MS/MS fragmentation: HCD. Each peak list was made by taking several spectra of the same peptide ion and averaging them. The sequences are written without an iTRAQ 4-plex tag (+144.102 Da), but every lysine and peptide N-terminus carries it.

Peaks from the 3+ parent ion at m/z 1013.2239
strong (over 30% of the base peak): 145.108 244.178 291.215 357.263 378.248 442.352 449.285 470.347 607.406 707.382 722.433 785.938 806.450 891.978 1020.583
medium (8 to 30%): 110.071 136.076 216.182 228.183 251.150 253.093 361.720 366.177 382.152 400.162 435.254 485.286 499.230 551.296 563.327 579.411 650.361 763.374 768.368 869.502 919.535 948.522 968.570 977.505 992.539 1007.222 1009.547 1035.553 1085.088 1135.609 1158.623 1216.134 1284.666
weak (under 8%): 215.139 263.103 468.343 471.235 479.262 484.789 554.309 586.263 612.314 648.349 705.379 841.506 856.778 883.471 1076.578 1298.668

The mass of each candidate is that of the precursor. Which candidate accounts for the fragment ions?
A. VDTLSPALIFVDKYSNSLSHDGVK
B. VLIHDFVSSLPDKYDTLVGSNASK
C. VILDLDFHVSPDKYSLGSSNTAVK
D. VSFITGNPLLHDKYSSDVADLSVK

Result: B, VLIHDFVSSLPDKYDTLVGSNASK. The matched b and y ions number 3 for A, 30 for B, 8 for C and 2 for D.

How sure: 0.99
Assigned peaks:
110.071	imm. H
136.076	imm. Y
145.108	tag ion
215.139	int TL
216.182	a1
244.178	b1
251.150	int IH
253.093	int HD
263.103	int DF
291.215	y1
357.263	b2
361.720	b5^2
366.177	int IHD
378.248	y2
400.162	int HDF
435.254	b6^2
442.352	a3
449.285	y3
470.347	b3
479.262	int LIHD
484.789	b7^2
485.286	int PDK
499.230	int HDFV
551.296	int DKY
563.327	y4
579.411	a4
607.406	b4
648.349	int PDKY
650.361	y5
707.382	y6
722.433	b5
763.374	int PDKYD
785.938	y12^2
806.450	y7
841.506	a6
856.778	y21^3
869.502	b6
883.471	y14-17^2
891.978	y14^2
919.535	y8
948.522	y15^2
968.570	b7
1007.222	prec-18^3
1009.547	b15^2
1020.583	y9
1035.553	y17^2
1076.578	y18-17^2
1085.088	y18^2
1135.609	y10
1158.623	y19^2
1216.134	y20^2
1284.666	y21^2
1298.668	y11